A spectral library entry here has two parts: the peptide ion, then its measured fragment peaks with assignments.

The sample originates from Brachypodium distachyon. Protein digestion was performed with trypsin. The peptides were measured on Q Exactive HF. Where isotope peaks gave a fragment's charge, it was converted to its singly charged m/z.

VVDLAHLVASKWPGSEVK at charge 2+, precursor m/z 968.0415
(110.072) 16 <H immonium>
(115.087) 6
(120.081) 6
(129.102) 47 <y1-H2O>
(130.065) 4
(130.086) 9 <y1-NH3>
(142.123) 3
(144.081) 7
(147.113) 15 <y1>
(156.081) 5
(157.097) 4
(159.077) 4
(159.092) 7 <W immonium>
(171.091) 14
(171.114) 3
(171.149) 4 <a2>
(175.119) 8
(185.092) 7
(187.144) 3
(197.128) 6
(199.087) 19
(199.106) 4
(200.140) 8
(201.122) 4
(209.103) 5
(215.140) 9
(215.855) 13
(215.878) 11
(223.154) 4
(227.102) 15
(240.136) 3
(246.181) 5 <y2>
(251.149) 4
(254.150) 15
(258.145) 5 <int VAS>
(272.165) 9
(313.224) 4
(314.171) 20 <b3>
(322.188) 7 <int LAH>
(329.194) 6
(333.191) 4
(340.186) 14
(343.234) 12
(345.193) 30
(371.156) 8 <int PGSE>
(371.231) 3 <int LVAS>
(399.223) 9 <int VDLA>
(442.231) 4
(454.269) 4
(470.226) 8 <int PGSEV>
(471.291) 9
(472.295) 10
(483.274) 3
(492.258) 10
(498.290) 6 <b5>
(607.354) 8 <a6>
(616.331) 85 <y6>
(635.353) 39 <b6>
(662.361) 13
(665.354) 3
(719.388) 8 <y13++>
(719.903) 6
(720.416) 6
(748.432) 38 <b7>
(754.910) 5 <y14++>
(793.399) 7
(802.415) 18 <y7>
(830.380) 4
(847.504) 23 <b8>
(864.433) 18
(869.451) 5
(918.537) 14 <b9>
(935.480) 6
(936.475) 8
(937.950) 15
(942.474) 3
(1006.521) 21
(1007.510) 30
(1017.538) 9 <y9>
(1088.581) 22 <y10>
(1089.564) 11
(1105.577) 16
(1133.661) 8 <b11>
(1187.639) 43 <y11>
(1233.631) 6
(1300.716) 11 <y12>
(1301.733) 27 <b12-H2O>
(1319.736) 6 <b12>
(1320.762) 4
(1343.731) 21
(1366.644) 3
(1405.666) 9
(1437.777) 15 <y13>
(1462.705) 5
(1463.694) 15
(1530.651) 5
(1564.775) 15
(1565.749) 6
(1732.782) 4
(1936.050) 100
Match probability: 0.99

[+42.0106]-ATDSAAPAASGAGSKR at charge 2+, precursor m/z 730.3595
(129.103) 5
(136.076) 2
(141.102) 1 <int AP-CO>
(147.112) 1
(158.092) 1 <y1-NH3>
(159.076) 1 <int SA>
(169.097) 2 <int AP>
(175.119) 7 <y1>
(195.088) 2
(197.092) 1 <b2-H2O>
(199.071) 1 <int TD-H2O>
(204.135) 2
(215.101) 2 <b2>
(215.684) 3
(215.706) 2
(217.082) 3 <int TD>
(232.140) 14
(240.134) 2 <int AAP>
(256.092) 1
(286.103) 6 <int TDS-H2O>
(304.114) 2 <int TDS>
(308.172) 6
(312.119) 8 <b3-H2O>
(330.130) 10 <b3>
(357.141) 2
(381.140) 3
(399.151) 26 <b4-H2O>
(417.161) 10 <b4>
(421.254) 3
(446.187) 1
(447.267) 1 <y4>
(452.176) 2
(470.188) 43 <b5-H2O>
(486.767) 3 <y11++>
(487.262) 1
(488.198) 13 <b5>
(493.203) 1
(559.236) 4 <b6>
(575.325) 3 <y6>
(662.359) 7 <y7>
(702.373) 2
(713.283) 1
(721.365) 1
(727.370) 1
(733.394) 6 <y8>
(804.431) 4 <y9>
(884.457) 2 <y10-NH3>
(901.485) 100 <y10>
(972.521) 18 <y11>
(1003.505) 1
(1043.559) 6 <y12>
(1130.595) 2 <y13>
(1394.735) 1
(1462.744) 2
Match probability: 0.99

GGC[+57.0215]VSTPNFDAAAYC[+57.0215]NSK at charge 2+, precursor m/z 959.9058
(110.072) 2
(113.108) 2
(118.629) 1
(120.082) 1 <F immonium>
(129.102) 13 <y1-H2O>
(132.077) 5
(133.043) 15 <C(cam) immonium>
(136.076) 2 <Y immonium>
(141.103) 2
(147.113) 5 <y1>
(169.097) 1 <int VS-H2O>
(171.114) 1 <int TP-CO>
(175.119) 4
(184.072) 5
(187.107) 2 <int VS>
(195.089) 1
(199.108) 1 <int TP>
(212.103) 7 <int PN>
(216.098) 2
(226.119) 2
(232.112) 3 <int C[+57.0215]V-CO>
(234.146) 3 <y2>
(235.081) 1
(238.118) 1
(247.085) 7 <a3>
(255.145) 10
(260.107) 2 <int C[+57.0215]V>
(275.081) 57 <b3>
(283.140) 28
(285.120) 9
(329.128) 3
(337.115) 12
(341.183) 2
(344.106) 2
(346.155) 6 <a4>
(348.187) 4 <y3>
(354.141) 8
(362.113) 2 <int C[+57.0215]NS>
(370.172) 3
(374.150) 8 <b4>
(398.147) 3
(400.128) 3
(408.189) 5
(428.123) 15
(435.201) 2
(436.183) 5
(445.153) 2
(453.208) 6
(461.180) 2 <b5>
(471.218) 1
(474.199) 7 <int PNFD>
(508.220) 20 <y4>
(516.224) 2
(526.206) 5
(534.236) 4 <a6>
(544.222) 7 <b6-H2O>
(562.230) 3 <b6>
(588.276) 3
(616.270) 3 <int PNFDAA>
(671.281) 25 <y5>
(679.297) 2 <y12++>
(687.315) 3
(742.319) 21 <y6>
(813.350) 12 <y7>
(850.366) 2
(884.403) 11 <y8>
(885.392) 5
(896.376) 12
(943.469) 3
(951.413) 1
(961.513) 23
(999.420) 15 <y9>
(1146.487) 5 <y10>
(1183.600) 2
(1260.545) 4 <y11>
(1340.563) 3 <y12-NH3>
(1357.586) 100 <y12>
(1360.571) 3
(1458.615) 10
(1492.577) 2
(1545.664) 11 <y14>
(1918.987) 44
Match probability: 0.99

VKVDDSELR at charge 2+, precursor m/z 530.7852
(110.072) 11
(112.087) 4 <R-NH3 immonium>
(114.055) 6
(115.050) 2
(115.087) 4
(116.071) 2
(120.081) 10
(126.055) 2
(129.066) 2
(129.102) 100
(130.086) 6
(130.097) 1
(136.076) 4
(141.066) 1
(143.118) 5
(147.113) 7
(155.081) 3
(156.113) 8
(157.061) 4
(157.133) 3
(158.093) 9 <y1-NH3>
(159.077) 2
(167.703) 1
(169.096) 3
(171.113) 5
(173.129) 2
(175.119) 72 <y1>
(177.005) 2
(183.076) 4
(183.149) 4
(186.124) 2
(187.144) 3
(197.128) 4
(199.108) 2
(201.087) 6
(202.083) 7
(204.138) 1
(211.144) 2 <b2-NH3>
(215.029) 11
(215.071) 9
(215.102) 2
(215.139) 21
(215.386) 5
(215.407) 11
(215.429) 7
(225.127) 2
(228.099) 3
(228.171) 11 <b2>
(242.113) 3
(243.135) 20
(244.165) 13
(252.099) 24
(270.109) 42
(271.176) 43 <y2-NH3>
(283.175) 3
(288.120) 5
(288.202) 14 <y2>
(304.164) 2
(314.149) 2 <b6-NH3++>
(327.241) 2 <b3>
(332.202) 2
(341.145) 12
(350.210) 4
(356.223) 2
(360.713) 4
(385.256) 4
(386.233) 2
(401.287) 13
(417.248) 2 <y3>
(458.227) 2 <int KVDD>
(481.252) 3 <y8++>
(481.748) 2
(488.318) 2
(495.289) 2
(502.273) 4
(504.280) 8 <y4>
(512.320) 29
(513.310) 15
(522.310) 2
(602.361) 11
(619.304) 7 <y5>
(623.370) 2
(631.312) 2
(647.334) 3
(652.331) 2
(683.359) 3
(699.415) 16
(700.418) 90
(720.411) 13
(734.327) 20 <y6>
(771.455) 7
(776.365) 2
(817.467) 35
(833.401) 47 <y7>
(845.455) 3
(858.486) 9
(931.643) 2
(945.514) 4
Match probability: 0.99